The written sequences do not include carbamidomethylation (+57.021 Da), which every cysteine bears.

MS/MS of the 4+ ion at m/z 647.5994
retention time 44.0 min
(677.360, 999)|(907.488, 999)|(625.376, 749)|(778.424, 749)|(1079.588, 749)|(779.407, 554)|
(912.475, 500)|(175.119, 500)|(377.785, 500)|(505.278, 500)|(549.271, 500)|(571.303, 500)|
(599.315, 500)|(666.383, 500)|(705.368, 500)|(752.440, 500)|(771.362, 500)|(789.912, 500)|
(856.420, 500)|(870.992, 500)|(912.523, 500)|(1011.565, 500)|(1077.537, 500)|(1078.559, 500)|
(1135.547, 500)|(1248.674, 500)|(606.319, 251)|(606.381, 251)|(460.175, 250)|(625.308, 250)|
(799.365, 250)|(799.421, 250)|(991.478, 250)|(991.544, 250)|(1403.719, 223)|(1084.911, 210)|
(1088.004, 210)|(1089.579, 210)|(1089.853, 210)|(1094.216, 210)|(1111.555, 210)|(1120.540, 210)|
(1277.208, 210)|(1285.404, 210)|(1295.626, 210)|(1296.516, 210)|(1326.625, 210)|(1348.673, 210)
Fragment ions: 677.36 y7+, 571.30 b5+, 666.38 b6-H2O+, 1011.57 b9+, 1077.54 y11+, 606.32 y6+, 1295.63 y13+
Candidate sequences:
* TQDLLLLDVAPLSMGIETAGGIMTK 90%
Elemental formula: C113H195N27O37S2; Matched intensity: 18%; Neutral mass: 2586.368 Da

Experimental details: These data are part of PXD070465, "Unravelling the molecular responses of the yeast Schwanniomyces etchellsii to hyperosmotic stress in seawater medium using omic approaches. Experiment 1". The sample: organism: Schwanniomyces etchellsii; strain: CECT 11406; material: yeast cells. The proteins were cleaved with trypsin. Instrument = TripleTOF 6600+.